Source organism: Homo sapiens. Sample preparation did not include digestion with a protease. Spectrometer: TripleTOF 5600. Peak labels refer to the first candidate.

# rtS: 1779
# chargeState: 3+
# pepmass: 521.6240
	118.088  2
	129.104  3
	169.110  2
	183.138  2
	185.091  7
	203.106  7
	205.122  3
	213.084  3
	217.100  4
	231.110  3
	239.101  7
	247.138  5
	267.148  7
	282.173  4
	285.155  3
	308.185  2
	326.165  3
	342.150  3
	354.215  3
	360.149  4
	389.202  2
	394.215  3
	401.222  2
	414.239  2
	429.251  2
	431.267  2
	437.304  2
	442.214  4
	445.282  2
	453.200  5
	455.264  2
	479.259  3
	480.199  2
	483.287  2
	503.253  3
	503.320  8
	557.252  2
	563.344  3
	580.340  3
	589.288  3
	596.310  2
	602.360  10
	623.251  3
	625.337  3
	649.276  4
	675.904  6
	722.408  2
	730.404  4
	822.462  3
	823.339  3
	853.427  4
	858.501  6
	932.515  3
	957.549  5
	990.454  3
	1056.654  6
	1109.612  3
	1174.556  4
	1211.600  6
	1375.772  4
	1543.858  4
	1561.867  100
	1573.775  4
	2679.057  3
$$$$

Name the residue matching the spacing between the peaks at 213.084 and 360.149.
For a gap of 147.065, the match is phenylalanine (F), with residue mass 147.068.

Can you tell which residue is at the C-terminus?
That is valine (V).

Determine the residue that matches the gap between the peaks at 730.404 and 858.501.
Difference 128.097, in line with lysine (K) (residue mass 128.095).

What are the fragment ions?
118.088,y(1) +V
445.282,y(4) +QKA
730.404,y(7) +GEV
858.501,y(8) +K
1056.654,y(10) +VV
602.360,y(11)^2+ +F
675.904,y(12)^2+ +F
213.084,b(2) +DP
360.149,b(3) +F
342.150,b(3)-H2O
185.091,a(2)

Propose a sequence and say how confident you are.
DPFFVVKGEVQKAV [99%]

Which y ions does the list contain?
y1, y4, y7, y8, y10, y11 and y12.

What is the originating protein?
Syntaxin-6 (STX6, O43752), residues 5 to 18.

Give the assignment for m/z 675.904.
The annotation at m/z 675.904 is y(12)^2+, which stands for the last 12 residues (FFVVKGEVQKAV), charge 2+.

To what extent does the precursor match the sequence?
Expected m/z 521.6241; deviation -0.2 ppm.